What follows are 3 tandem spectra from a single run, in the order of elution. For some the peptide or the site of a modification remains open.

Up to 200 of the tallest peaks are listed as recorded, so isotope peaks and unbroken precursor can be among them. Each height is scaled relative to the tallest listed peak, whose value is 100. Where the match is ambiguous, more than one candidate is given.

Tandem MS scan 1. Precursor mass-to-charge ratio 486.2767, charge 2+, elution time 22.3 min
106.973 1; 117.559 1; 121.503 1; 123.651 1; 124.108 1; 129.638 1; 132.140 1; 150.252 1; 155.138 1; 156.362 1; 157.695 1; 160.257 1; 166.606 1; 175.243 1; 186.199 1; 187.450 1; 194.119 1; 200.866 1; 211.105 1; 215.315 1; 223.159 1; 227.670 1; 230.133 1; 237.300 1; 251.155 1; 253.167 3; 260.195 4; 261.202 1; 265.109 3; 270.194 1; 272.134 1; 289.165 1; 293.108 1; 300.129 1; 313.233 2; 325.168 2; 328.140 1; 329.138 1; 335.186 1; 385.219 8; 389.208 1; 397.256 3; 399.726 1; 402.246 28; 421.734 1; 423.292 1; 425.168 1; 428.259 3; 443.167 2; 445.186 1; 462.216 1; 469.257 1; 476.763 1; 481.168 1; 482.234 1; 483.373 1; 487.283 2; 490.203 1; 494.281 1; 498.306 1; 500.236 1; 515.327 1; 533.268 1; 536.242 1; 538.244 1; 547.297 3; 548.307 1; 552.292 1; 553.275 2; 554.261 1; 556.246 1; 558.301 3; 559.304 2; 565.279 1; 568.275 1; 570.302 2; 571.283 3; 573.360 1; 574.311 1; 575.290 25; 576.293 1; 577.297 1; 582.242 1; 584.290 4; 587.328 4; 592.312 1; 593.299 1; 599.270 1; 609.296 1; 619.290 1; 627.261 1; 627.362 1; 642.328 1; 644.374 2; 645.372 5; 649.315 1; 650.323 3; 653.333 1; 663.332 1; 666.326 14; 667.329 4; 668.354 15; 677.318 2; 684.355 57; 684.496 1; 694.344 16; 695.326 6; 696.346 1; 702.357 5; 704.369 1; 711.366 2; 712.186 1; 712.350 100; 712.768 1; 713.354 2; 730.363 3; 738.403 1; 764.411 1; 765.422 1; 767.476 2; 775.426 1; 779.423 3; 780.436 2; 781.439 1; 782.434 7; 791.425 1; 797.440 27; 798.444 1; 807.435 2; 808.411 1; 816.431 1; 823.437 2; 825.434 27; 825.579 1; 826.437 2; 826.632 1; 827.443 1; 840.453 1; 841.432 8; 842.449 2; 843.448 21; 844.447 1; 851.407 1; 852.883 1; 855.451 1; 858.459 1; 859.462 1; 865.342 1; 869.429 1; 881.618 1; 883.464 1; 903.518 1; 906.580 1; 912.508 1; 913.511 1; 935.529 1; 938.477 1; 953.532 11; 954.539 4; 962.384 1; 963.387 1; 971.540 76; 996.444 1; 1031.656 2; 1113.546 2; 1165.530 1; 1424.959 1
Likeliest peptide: IRDW(kyn)HLK (prob. 0.90)
Calculated mass: 970.5348 Da | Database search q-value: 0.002
Labelled peaks: 253.167 (b2-NH3); 260.195 (y2); 270.194 (b2); 272.134 (internal RD); 328.140 (internal W(kyn)H); 385.219 (b3); 397.256 (y3); 443.167 (internal DW(kyn)H); 547.297 (a4); 556.246 (internal DW(kyn)HL); 570.302 (y4-NH3); 575.290 (b4); 576.293 (b4 13C); 577.297 (b4 13C2); 587.328 (y4); 599.270 (internal RDW(kyn)H); 684.355 (y5-H2O); 694.344 (b5-H2O); 695.326 (b5-NH3); 702.357 (y5); 712.350 (b5); 713.354 (b5 13C); 797.440 (a6); 798.444 (a6 13C); 807.435 (b6-H2O); 808.411 (b6-NH3); 825.434 (b6); 826.437 (b6 13C); 827.443 (b6 13C2); 840.453 (y6-H2O); 841.432 (y6-NH3); 858.459 (y6); 859.462 (y6 13C); 971.540 (p)

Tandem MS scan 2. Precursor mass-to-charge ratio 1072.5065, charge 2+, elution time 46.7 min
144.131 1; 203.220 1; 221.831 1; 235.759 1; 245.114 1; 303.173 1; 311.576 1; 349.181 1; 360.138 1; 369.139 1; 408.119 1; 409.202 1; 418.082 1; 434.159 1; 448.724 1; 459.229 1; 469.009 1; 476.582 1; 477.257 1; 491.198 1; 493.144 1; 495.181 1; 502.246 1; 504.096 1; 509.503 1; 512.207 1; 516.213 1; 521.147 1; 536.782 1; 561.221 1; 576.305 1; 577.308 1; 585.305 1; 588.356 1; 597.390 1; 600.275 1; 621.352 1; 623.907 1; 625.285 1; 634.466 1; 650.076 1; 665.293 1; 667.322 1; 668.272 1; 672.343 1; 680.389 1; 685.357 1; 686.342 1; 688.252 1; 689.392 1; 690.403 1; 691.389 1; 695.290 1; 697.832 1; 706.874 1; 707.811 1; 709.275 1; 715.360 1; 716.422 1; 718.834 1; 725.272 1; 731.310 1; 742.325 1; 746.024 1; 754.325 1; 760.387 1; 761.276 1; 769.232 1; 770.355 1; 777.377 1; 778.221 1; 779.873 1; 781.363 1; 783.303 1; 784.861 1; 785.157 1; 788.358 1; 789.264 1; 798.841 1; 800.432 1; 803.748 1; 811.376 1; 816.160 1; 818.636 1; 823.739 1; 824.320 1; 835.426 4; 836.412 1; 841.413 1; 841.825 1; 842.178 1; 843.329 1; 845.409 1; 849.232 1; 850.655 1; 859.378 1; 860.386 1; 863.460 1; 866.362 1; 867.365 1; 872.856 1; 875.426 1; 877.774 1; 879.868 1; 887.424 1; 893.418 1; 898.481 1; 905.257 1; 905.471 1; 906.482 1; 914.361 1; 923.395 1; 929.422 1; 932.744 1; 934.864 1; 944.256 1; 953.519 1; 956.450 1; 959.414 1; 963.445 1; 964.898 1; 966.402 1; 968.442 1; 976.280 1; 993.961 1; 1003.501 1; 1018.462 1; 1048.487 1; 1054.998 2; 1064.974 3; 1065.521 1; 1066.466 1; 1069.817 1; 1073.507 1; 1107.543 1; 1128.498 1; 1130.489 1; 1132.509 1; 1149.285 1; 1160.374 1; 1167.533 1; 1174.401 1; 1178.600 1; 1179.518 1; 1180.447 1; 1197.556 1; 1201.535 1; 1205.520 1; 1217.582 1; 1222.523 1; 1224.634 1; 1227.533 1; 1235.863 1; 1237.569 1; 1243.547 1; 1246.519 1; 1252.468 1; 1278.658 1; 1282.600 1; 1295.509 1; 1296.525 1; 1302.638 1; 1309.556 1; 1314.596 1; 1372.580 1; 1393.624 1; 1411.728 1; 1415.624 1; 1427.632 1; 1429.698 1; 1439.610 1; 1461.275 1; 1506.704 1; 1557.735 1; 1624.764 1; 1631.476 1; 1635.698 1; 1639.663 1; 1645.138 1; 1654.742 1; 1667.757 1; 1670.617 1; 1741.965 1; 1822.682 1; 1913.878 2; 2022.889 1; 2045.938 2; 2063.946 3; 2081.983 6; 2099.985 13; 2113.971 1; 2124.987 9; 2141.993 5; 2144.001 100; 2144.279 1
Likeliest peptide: TEELNKEVASNSELVQSSR with an aluminium ion in place of three protons (+23.958 Da) (unlocalised) (prob. 0.40)
Labelled peaks: 349.181 (y3); 360.138 (b3); 459.229 (y4-H2O); 576.305 (y5); 577.308 (y5 13C); 689.392 (y6); 715.360 (b6); 784.861 (b14++); 836.412 (y15++); 929.422 (y8); 1130.489 (y10); 1197.556 (b11-H2O); 1201.535 (y11); 1282.600 (y12-H2O); 1302.638 (b12); 1557.735 (y14); 1654.742 (y15-NH3); 1667.757 (b15); 1913.878 (y17); 2144.001 (p)

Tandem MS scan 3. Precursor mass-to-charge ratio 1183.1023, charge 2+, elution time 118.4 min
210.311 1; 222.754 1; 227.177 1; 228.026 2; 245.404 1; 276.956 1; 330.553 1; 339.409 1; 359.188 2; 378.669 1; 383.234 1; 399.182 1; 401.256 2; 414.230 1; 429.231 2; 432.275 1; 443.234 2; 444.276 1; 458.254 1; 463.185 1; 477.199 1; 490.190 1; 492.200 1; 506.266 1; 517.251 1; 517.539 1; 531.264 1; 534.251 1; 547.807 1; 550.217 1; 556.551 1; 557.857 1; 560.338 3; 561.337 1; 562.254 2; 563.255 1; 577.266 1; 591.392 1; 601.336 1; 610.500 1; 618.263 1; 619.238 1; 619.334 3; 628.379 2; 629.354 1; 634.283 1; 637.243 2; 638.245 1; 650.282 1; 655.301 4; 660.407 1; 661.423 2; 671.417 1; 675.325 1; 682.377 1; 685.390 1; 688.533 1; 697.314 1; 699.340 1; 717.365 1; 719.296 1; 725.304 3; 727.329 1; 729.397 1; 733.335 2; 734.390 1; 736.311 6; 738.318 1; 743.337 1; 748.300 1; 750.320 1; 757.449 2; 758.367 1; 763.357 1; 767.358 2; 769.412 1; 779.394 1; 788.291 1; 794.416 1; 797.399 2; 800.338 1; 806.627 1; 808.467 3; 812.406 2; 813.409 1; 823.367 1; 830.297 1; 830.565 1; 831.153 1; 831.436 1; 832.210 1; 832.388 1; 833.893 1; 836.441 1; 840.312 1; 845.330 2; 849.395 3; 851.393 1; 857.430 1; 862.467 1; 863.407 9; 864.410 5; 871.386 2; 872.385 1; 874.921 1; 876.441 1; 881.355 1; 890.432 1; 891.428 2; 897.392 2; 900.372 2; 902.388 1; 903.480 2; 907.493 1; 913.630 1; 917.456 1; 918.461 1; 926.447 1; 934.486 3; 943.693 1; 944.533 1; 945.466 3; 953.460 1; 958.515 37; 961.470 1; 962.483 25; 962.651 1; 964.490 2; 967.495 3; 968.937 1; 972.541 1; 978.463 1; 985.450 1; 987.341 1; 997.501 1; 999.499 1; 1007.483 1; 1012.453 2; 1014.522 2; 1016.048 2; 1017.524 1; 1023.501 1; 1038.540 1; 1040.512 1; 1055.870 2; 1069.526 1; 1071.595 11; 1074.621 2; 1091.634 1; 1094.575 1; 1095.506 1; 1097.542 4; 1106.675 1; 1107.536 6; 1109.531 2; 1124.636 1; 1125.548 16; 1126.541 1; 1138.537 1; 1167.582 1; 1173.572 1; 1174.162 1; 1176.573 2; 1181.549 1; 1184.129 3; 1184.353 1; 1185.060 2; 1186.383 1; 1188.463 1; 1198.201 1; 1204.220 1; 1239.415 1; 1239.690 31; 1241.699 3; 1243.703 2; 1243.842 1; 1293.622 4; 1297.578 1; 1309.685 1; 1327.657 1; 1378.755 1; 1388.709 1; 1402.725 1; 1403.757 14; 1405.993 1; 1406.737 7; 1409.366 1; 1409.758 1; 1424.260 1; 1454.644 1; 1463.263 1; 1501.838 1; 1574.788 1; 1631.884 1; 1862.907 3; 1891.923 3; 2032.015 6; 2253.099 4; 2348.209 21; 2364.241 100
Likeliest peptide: LLSSAFDEVYPALPSDVQTAIK isolated at M+1 (prob. 0.35)
Labelled peaks: 227.177 (b2); 359.188 (internal LSSA); 383.234 (b4-H2O); 414.230 (internal QTAI); 432.275 (y4); 560.338 (y5); 561.337 (y5 13C); 601.336 (b6-H2O); 619.334 (b6); 863.407 (b8); 864.410 (b8 13C); 934.486 (a9); 958.515 (y9); 962.483 (b9); 1069.526 (y20++); 1071.595 (y10); 1097.542 (a10); 1107.536 (b10-H2O); 1124.636 (y11-H2O); 1125.548 (b10); 1239.690 (y12); 1293.622 (b12); 1388.709 (b13-H2O); 1402.725 (y13); 1406.737 (b13); 1501.838 (y14)

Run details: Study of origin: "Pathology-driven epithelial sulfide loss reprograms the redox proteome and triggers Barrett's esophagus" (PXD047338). The analysed material came from Homo sapiens. Sample details: material: esophageal biopsy. Enzyme used for proteolysis: trypsin. Mass spectrometer used: timsTOF Pro 2.